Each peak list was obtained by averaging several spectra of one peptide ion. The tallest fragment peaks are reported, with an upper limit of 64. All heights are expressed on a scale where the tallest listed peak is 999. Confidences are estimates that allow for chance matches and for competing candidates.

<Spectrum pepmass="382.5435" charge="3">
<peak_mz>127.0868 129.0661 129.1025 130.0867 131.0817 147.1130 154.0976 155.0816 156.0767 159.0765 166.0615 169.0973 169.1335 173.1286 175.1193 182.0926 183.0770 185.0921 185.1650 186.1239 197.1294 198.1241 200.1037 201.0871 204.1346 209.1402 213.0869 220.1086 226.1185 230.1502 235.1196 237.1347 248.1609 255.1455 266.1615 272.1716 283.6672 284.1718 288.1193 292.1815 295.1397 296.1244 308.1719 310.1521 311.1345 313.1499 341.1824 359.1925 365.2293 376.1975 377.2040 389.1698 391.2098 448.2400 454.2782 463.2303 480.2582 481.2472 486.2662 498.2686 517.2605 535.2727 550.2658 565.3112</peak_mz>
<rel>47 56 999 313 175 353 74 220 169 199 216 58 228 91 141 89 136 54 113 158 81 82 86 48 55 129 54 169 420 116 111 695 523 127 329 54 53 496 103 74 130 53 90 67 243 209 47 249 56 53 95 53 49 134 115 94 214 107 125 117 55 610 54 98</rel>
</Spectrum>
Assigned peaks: y1 +K = 147.1130, y2 +T = 248.1609, y3 +E = 377.2040, y4 +A = 448.2400, y5 +S = 535.2727, b2 +GK = 186.1239, b5 +PQS = 498.2686, y1-H2O = 129.1025, y1-NH3 = 130.0867, y2-H2O = 230.1502, y3-H2O = 359.1925, y5-H2O = 517.2605, b2-NH3 = 169.0973, b5-H2O = 480.2582, b7-NH3²⁺ = 341.1824, internal SAE = 288.1193, internal PQS-H2O = 295.1397, internal PQS = 313.1499, internal SAET = 389.1698
Proposed sequence: GKPQSISAETK (99%)
Modifications: none
Calculated mass: 1144.6088 Da
Explained intensity: 42%
Bond coverage: 7 of 10
Species: Escherichia coli
Order not fixed by the main ion series: G1-K2, P3-S5

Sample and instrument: Species of origin: Escherichia coli. Fragmented by HCD.